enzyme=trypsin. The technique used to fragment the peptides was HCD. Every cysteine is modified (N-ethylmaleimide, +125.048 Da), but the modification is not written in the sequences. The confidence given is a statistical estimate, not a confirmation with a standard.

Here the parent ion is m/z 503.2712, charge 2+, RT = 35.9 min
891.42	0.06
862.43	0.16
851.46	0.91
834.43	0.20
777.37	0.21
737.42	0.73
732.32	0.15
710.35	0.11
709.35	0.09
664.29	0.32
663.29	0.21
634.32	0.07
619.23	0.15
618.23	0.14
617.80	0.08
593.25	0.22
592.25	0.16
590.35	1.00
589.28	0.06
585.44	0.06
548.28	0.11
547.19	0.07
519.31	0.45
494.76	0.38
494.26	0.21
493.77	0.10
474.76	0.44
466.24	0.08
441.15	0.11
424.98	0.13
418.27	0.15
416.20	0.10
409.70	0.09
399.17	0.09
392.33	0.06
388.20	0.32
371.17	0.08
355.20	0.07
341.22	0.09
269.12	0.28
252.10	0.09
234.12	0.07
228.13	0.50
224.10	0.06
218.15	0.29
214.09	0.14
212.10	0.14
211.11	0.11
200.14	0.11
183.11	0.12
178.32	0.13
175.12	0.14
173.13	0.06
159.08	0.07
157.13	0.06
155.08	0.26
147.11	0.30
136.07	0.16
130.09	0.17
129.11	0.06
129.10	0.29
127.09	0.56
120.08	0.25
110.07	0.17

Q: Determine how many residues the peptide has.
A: The peptide is 10 residues long.

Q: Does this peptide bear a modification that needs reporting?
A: No, nothing to report.

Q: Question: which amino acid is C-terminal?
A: K (lysine).

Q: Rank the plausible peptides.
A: GPNFATTVAK
Posterior probability: 99%
Alternatives: none in contention

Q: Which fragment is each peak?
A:
F immonium: 120.08
a2: 127.09
y1-H2O: 129.10
y1-NH3: 130.09
y1: 147.11
b2: 155.08
y2-H2O: 200.14
int. PN: 212.10
y2: 218.15
b3-NH3: 252.10
b3: 269.12
a4: 388.20
b4-NH3: 399.17
b4: 416.20
y4: 418.27
y9++: 474.76
prec-H2O++: 494.26
prec-NH3++: 494.76
y5: 519.31
y6: 590.35
y7: 737.42
y8-NH3: 834.43
y8: 851.46

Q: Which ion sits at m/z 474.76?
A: The peak at m/z 474.76 comes from y9++, that is, the last 9 residues (PNFATTVAK), charge 2+.

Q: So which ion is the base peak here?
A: The peak at m/z 590.35 is the ion y6, which here means the last 6 residues (ATTVAK), charge 1+.

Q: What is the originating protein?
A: phenylalanine--tRNA ligase (RHTO0S_01e08614g, A0A061AE55, Rhodotorula toruloides), residues 206 to 215; the same sequence is also encoded elsewhere (other genes: 1).

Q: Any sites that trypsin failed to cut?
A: The peptide contains none.